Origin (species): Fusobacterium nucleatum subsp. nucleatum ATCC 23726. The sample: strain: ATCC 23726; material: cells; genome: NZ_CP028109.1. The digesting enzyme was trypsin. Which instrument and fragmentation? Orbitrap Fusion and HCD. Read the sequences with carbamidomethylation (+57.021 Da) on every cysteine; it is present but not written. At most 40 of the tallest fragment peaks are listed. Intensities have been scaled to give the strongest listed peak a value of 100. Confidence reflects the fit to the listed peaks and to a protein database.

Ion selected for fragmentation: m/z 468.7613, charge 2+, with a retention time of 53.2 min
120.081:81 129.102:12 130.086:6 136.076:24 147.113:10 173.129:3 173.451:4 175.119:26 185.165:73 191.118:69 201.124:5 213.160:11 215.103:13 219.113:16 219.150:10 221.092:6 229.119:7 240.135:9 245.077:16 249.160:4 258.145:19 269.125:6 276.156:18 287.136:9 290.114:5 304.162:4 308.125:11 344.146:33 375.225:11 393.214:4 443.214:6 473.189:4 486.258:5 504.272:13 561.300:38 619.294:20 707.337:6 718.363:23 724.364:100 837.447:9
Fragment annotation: y(1) = 175.12 | y(2) = 304.16 | y(5) = 561.30 | y(6) = 724.36 | y(7) = 837.45 | b(2) = 213.16 | y(2)-NH3 = 287.14 | y(6)-NH3 = 707.34 | a(2) = 185.17 | SI-CO internal = 173.13 | SI internal = 201.12 | YG internal = 221.09 | GSI-H2O internal = 240.14 | GSI internal = 258.15 | YGS-H2O internal = 290.11 | YGS internal = 308.13 | Y immonium = 136.08
Matches:
#1 VIYGSIER (prob. 0.99)
Modifications: none; Theoretical neutral mass: 935.5076 Da; Organism: Fusobacterium nucleatum; Residues the ladder does not order: G4-I6